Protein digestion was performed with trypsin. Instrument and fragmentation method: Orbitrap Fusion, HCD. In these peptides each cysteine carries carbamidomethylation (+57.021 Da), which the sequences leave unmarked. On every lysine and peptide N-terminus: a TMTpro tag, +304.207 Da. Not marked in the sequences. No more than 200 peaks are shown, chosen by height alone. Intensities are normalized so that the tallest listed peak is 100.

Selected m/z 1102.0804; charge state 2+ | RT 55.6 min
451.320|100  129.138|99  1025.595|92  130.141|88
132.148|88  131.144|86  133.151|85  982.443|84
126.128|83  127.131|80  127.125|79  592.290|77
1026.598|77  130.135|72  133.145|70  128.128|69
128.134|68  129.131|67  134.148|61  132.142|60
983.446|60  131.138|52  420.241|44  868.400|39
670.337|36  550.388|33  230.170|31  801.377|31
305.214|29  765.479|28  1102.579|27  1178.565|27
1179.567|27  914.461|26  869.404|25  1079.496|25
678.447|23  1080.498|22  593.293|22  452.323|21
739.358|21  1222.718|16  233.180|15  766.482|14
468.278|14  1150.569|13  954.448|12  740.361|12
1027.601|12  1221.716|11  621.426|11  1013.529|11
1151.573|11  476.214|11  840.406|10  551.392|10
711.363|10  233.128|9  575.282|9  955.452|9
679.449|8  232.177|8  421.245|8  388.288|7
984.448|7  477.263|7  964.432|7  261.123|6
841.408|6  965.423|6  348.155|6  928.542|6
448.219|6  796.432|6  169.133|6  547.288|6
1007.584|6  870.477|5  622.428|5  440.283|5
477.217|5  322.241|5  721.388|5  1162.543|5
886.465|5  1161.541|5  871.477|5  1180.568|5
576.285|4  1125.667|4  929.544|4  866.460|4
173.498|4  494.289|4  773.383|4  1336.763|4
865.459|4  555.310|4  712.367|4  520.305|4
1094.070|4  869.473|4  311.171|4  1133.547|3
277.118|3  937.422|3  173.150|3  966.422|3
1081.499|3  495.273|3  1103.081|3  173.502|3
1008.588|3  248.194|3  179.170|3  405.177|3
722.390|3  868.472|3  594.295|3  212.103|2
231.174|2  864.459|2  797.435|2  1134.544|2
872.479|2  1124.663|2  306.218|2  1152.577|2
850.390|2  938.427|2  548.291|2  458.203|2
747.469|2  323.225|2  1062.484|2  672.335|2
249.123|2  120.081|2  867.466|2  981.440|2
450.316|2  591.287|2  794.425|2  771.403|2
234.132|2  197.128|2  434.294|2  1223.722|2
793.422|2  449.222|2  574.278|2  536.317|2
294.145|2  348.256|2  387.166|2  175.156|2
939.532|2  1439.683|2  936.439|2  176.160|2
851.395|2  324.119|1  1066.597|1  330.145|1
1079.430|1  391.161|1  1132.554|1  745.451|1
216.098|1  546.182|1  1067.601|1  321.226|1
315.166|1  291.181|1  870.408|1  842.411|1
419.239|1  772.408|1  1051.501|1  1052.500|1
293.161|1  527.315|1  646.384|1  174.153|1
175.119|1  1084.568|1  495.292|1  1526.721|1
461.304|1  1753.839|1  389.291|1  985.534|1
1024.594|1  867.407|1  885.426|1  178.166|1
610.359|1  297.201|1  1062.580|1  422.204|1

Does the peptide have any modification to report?
No modification to report.

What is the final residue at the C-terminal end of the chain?
K, lysine.

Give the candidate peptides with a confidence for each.
DGDFENPVPYSGAVK, confident

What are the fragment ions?
120.081 is Imm-F; 126.128 is tag reporter; 127.125 is tag reporter; 127.131 is tag reporter; 128.128 is tag reporter; 128.134 is tag reporter; 129.131 is tag reporter; 129.138 is tag reporter; 130.135 is tag reporter; 130.141 is tag reporter; 131.138 is tag reporter; 131.144 is tag reporter; 132.142 is tag reporter; 132.148 is tag reporter; 133.145 is tag reporter; 133.151 is tag reporter; 134.148 is tag reporter; 169.133 is PV-CO internal; 197.128 is PV internal; 212.103 is NP internal; 216.098 is SGA internal; 233.128 is PY-CO internal; 234.132 is PY-CO internal+i; 249.123 is FE-CO internal; 261.123 is PY internal; 277.118 is FE internal; 305.214 is intact tag; 306.218 is intact tag+i; 311.171 is NPV internal; 315.166 is SGAV internal; 330.145 is PYS-H2O internal; 348.155 is PYS internal; 391.161 is FEN internal; 405.177 is PYSG internal; 420.241 is b1; 421.245 is b1+i; 434.294 is y1-NH3; 451.320 is y1; 452.323 is y1+i; 476.214 is PYSGA internal; 477.217 is PYSGA internal+i; 477.263 is b2; 550.388 is y2; 551.392 is y2+i; 574.278 is b3-H2O; 575.282 is PYSGAV internal; 576.285 is PYSGAV internal+i; 592.290 is b3; 593.293 is b3+i; 594.295 is b3+2i; 621.426 is y3; 622.428 is y3+i; 678.447 is y4; 679.449 is y4+i; 711.363 is a4; 712.367 is a4+i; 739.358 is b4; 740.361 is b4+i; 747.469 is y5-H2O; 765.479 is y5; 766.482 is y5+i; 840.406 is a5; 841.408 is a5+i; 842.411 is a5+2i; 850.390 is b5-H2O; 851.395 is b5-H2O+i; 868.400 is b5; 869.404 is b5+i; 870.408 is b5+2i; 928.542 is y6; 929.544 is y6+i; 954.448 is a6; 955.452 is a6+i; 964.432 is b6-H2O; 965.423 is b6-NH3; 966.422 is b6-NH3+i; 982.443 is b6; 983.446 is b6+i; 984.448 is b6+2i; 1007.584 is y7-H2O; 1008.588 is y7-H2O+i; 1025.595 is y7; 1026.598 is y7+i; 1027.601 is y7+2i; 1051.501 is a7; 1052.500 is a7+i; 1079.496 is b7; 1080.498 is b7+i; 1081.499 is b7+2i; 1124.663 is y8; 1150.569 is a8; 1151.573 is a8+i; 1152.577 is a8+2i; 1161.541 is b8-NH3; 1162.543 is b8-NH3+i; 1178.565 is b8; 1179.567 is b8+i; 1180.568 is b8+2i; 1221.716 is y9; 1222.718 is y9+i; 1223.722 is y9+2i

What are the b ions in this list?
b1, b2, b3, b4, b5, b6, b7 and b8.

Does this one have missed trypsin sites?
None.